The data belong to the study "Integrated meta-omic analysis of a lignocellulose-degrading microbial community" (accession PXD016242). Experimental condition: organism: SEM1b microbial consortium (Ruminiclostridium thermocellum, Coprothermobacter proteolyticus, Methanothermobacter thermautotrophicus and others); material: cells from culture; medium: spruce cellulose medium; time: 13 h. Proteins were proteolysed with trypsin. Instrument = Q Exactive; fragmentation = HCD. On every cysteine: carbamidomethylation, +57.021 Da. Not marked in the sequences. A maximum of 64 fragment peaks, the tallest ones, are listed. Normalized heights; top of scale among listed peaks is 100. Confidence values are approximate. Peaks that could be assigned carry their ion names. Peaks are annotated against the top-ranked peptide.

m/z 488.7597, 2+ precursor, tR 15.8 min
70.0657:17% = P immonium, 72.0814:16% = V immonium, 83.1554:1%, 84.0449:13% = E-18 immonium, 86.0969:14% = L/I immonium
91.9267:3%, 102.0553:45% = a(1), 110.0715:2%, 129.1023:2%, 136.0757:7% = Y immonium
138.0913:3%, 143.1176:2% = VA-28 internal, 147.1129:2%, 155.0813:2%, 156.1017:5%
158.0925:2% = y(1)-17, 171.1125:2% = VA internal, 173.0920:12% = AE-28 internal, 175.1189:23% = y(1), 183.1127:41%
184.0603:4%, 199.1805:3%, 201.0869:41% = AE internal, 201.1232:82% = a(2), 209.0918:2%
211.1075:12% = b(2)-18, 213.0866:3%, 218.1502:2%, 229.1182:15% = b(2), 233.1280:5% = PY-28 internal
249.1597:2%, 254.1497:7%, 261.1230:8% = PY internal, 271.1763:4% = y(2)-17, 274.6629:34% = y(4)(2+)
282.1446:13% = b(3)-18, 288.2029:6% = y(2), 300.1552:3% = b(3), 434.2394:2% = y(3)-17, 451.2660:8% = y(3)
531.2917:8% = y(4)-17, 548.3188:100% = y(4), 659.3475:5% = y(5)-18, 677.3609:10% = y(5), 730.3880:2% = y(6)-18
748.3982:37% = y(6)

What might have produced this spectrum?
EVAEPYIR [99%]

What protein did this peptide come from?
Uridylate kinase (pyrH, F4LU72, Tepidanaerobacter acetatoxydans), residues 107 to 114.

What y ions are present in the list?
y1, y2, y3, y4, y5 and y6.

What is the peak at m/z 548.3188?
m/z 548.3188 is labelled y(4), which refers to the last 4 residues (PYIR), charge 1+.

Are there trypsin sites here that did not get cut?
It has none.